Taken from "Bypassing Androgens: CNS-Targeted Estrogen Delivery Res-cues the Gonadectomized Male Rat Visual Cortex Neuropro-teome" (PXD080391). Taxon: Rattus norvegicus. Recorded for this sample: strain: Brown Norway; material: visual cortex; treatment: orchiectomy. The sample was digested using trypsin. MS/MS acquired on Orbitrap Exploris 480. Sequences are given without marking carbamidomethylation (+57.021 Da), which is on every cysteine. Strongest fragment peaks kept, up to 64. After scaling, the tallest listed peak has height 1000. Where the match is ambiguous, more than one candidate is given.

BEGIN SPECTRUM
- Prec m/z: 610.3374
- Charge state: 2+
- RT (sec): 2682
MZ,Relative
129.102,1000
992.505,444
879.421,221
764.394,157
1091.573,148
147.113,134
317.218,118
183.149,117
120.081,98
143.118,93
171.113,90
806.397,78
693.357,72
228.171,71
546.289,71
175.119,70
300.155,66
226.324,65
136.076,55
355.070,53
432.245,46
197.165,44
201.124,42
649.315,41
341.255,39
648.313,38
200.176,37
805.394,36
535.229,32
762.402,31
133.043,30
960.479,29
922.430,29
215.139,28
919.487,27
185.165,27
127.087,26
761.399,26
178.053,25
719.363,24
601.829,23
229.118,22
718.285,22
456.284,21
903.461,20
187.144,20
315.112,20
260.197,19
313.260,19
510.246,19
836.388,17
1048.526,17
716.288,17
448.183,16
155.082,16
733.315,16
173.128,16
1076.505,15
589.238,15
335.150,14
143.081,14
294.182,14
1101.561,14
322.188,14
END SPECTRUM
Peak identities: 120.081: Imm-F, 129.102: y1-H2O, 147.113: y1, 200.176: a2, 228.171: b2, 260.197: y2, 313.260: a3, 317.218: y3, 341.255: b3, 432.245: y4, 448.183: int(NAFD), 546.289: y10^2, 601.829: p-NH3^2, 879.421: y8, 903.461: b8, 960.479: b9, 992.505: y9, 1091.573: y10
Assignment: KVINAFDDGLK [secure, 99%]
Calculated monoisotopic mass: 1218.6608 Da; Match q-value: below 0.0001; Residues the ladder does not order: N4-D7